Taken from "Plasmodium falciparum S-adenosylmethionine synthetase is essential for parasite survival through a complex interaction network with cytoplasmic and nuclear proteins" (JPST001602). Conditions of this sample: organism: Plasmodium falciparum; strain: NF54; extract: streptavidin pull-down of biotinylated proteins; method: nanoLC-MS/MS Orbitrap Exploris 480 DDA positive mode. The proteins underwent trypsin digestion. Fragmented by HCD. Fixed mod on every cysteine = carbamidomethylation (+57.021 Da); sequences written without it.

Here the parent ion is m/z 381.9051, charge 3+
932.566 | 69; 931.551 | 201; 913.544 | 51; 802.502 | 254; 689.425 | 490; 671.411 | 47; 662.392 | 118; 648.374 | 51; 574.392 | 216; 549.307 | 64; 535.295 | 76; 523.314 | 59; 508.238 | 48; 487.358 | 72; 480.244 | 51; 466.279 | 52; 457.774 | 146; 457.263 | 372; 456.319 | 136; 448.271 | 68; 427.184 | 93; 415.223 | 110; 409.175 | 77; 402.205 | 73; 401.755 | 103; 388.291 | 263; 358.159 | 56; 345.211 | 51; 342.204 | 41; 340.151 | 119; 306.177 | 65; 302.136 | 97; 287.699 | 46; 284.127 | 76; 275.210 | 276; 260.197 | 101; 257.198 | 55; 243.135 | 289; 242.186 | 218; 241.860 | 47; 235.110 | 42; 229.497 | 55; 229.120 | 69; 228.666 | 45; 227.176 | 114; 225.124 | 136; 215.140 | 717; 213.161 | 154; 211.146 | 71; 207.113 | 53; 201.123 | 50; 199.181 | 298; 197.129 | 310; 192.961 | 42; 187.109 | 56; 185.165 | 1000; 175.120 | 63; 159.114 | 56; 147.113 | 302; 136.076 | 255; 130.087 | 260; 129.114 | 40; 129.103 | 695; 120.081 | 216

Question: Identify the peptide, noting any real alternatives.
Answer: VIELDSVLKK (near certain, 99%)

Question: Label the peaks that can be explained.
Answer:
ion	m/z
y(1)-H2O	129.103
y(1)-NH3	130.087
y(1)	147.113
internal-SV-CO	159.114
a(2)	185.165
internal-SV	187.109
internal-LD-CO	201.123
b(2)	213.161
internal-IE-CO	215.140
internal-IE-H2O	225.124
internal-LD	229.120
internal-LK	242.186
internal-IE	243.135
y(2)-H2O	257.198
y(2)	275.210
internal-DSV-H2O	284.127
y(5)++	287.699
internal-DSV	302.136
internal-ELD-H2O	340.151
b(3)	342.204
y(6)++	345.211
internal-ELD	358.159
y(3)	388.291
y(7)++	401.755
y(8)-H2O++	457.263
y(8)++	466.279
y(4)	487.358
y(5)	574.392
y(6)-H2O	671.411
y(6)	689.425
y(7)	802.502
y(8)-H2O	913.544
y(8)	931.551